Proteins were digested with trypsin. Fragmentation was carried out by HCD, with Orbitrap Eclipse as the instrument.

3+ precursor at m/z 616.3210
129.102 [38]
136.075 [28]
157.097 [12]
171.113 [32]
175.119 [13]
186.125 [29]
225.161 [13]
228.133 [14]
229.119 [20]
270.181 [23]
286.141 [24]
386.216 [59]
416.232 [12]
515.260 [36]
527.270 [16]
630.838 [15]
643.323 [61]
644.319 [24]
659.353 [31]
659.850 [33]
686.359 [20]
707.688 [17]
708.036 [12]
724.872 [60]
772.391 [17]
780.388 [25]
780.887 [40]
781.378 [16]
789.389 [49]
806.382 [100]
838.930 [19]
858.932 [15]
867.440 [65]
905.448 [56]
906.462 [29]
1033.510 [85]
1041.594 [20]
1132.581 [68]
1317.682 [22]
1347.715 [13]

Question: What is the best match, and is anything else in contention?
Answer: LGVEMGKVQVYQEPNR
Reliability: 99%

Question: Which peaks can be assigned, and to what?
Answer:
y6	806.382
y8	1033.510
y9	1132.581
y15++	867.440
y5	643.323
y12++	724.872
y3	386.216
y7	905.448
y13++	789.389
y13-NH3++	780.887
int GV-CO	129.102
y4	515.260
y11++ M+1	659.850
b2	171.113
y11++	659.353
int GK	186.125
imm. Y	136.075
y13-H2O++	780.388
int GVE	286.141
b3	270.181
y11	1317.682
b10	1041.594
int VE	229.119
y14++	838.930
y10++	630.838
y15-NH3++	858.932
int VQ	228.133
y1	175.119
int MGKV	416.232
int GV	157.097

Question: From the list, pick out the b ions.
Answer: b2, b3 and b10.

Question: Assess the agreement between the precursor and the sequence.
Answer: Calculated m/z 616.3208 implies an error of +0.2 ppm.

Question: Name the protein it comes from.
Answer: Phosphoribosyl pyrophosphate synthase-associated protein 2 (PRPSAP2, O60256), residues 42 to 57.